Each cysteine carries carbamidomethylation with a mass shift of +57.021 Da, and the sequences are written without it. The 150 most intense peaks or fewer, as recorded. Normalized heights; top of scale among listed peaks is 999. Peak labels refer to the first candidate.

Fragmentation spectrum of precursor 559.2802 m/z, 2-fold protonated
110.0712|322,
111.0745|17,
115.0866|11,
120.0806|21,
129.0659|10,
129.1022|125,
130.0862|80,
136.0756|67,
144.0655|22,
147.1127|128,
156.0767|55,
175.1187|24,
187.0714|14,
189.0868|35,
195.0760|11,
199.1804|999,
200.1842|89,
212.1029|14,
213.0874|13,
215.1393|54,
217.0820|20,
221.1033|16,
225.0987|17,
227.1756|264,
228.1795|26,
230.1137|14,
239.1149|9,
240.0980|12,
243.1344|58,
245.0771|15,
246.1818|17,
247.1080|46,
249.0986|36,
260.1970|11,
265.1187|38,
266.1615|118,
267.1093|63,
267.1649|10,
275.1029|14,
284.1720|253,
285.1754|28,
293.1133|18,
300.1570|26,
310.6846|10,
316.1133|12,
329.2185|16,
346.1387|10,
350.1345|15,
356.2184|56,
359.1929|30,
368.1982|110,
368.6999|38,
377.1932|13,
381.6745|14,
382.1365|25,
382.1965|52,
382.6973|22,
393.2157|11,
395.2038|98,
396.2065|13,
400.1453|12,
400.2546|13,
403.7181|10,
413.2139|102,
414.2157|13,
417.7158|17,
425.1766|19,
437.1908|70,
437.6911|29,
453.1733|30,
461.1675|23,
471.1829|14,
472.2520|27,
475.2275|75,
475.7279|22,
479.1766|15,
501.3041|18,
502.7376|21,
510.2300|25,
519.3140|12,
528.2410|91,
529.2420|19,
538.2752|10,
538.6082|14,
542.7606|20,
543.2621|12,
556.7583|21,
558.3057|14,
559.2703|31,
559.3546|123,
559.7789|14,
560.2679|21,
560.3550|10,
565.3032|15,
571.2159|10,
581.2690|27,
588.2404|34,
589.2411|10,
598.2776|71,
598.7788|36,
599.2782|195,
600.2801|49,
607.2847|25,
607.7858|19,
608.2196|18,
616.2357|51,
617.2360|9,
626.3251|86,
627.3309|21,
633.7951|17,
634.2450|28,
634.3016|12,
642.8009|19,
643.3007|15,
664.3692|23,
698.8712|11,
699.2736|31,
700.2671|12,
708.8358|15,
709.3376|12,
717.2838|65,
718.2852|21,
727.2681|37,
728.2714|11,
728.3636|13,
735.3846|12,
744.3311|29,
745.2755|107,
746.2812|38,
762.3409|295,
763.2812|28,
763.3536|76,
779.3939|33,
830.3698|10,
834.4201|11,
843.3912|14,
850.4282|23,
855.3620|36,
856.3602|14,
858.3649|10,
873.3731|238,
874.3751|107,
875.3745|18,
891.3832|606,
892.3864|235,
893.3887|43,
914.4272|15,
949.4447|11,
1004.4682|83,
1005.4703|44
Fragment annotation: 147.1127 y1 +K, 284.1720 y2 +H, 413.2139 y3 +E, 528.2410 y4 +D, 599.2782 y5 +A, 762.3409 y6 +Y, 381.6745 y6^2, 891.3832 y7 +E, 1004.4682 y8 +I, 502.7376 y8^2, 227.1756 b2 +LI, 356.2184 b3 +E, 129.1022 y1-H2O, 130.0862 y1-NH3, 266.1615 y2-H2O, 395.2038 y3-H2O, 510.2300 y4-H2O, 581.2690 y5-H2O, 744.3311 y6-H2O, 873.3731 y7-H2O, 437.1908 y7-H2O^2, 199.1804 a2, 187.0714 internal AD, 215.1393 internal IE-CO, 239.1149 internal EH-CO, 243.1344 internal IE, 245.0771 internal DE, 249.0986 internal EH-H2O, 265.1187 internal EY-CO, 267.1093 internal EH, 275.1029 internal EY-H2O, 293.1133 internal EY, 316.1133 internal ADE, 350.1345 internal YAD, 382.1365 internal DEH, 453.1733 internal ADEH, 479.1766 internal EYAD, 110.0712 imm. H, 136.0756 imm. Y, 111.0745 imm. H 13C, 200.1842 a2 13C, 228.1795 b2 13C, 267.1649 y2-H2O 13C, 285.1754 y2 13C, 396.2065 y3-H2O 13C, 414.2157 y3 13C, 437.6911 y7-H2O^2 13C, 529.2420 y4 13C, 600.2801 y5 13C, 874.3751 y7-H2O 13C, 875.3745 y7-H2O 13C2, 892.3864 y7 13C, 893.3887 y7 13C2, 1005.4703 y8 13C
First choice: LIEYADEHK
Probability correct: 99%
Also possible: none
Mods: none; Monoisotopic mass: 1116.5451 Da; Cleavages seen: 8 of 8; Taxon: Dehalobacter restrictus; Observed mass: 1116.546 Da; Order taken from the database: none
Looks chimeric with: DTVRPGHADYTAM[Oxidation]VK, 3+, precursor 559.61. Ions: 217.0820 b2, 246.1818 y2, 393.2157 y3, 472.2520 b4, 565.3032 y5, 626.3251 b6, 728.3636 y6, 834.4201 b8, 843.3912 y7, 914.4272 y8, 949.4447 b9

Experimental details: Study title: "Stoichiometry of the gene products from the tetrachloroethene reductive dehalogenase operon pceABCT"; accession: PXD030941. Taxon: Dehalobacter restrictus. Protein cleavage by trypsin. For these measurements the instrument was Orbitrap Exploris 480 and fragmentation was done by HCD.